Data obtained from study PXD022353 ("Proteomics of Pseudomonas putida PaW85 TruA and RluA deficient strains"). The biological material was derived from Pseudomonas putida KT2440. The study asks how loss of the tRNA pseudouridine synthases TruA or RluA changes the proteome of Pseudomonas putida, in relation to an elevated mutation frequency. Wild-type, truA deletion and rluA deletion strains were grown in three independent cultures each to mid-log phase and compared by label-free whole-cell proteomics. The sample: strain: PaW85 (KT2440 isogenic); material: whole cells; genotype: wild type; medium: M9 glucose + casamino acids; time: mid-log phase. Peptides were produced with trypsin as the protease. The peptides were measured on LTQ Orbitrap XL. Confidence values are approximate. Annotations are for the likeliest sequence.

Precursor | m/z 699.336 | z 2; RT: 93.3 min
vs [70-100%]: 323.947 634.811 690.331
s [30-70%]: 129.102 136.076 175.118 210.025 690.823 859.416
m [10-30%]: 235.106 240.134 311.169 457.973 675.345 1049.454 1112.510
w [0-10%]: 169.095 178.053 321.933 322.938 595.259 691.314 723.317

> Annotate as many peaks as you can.
175.118 [y1 +R]; 595.259 [y4 +PC[Carbamidomethyl]Y]; 723.317 [y5 +Q]; 1112.510 [y8 +LFE]; 634.811 [y9++ +R]; 675.345 [b5]; 690.331 [precursor-H2O++]; 690.823 [precursor-NH3++]; 136.076 [Imm-Y]

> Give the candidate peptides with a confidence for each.
#1 ERLFEQPC[Carbamidomethyl]YR	secure

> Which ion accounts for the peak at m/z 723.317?
The peak at m/z 723.317 comes from y5, that is, the last 5 residues (QPCYR), charge 1+.

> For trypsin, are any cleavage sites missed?
The number of missed sites is 1: after R2.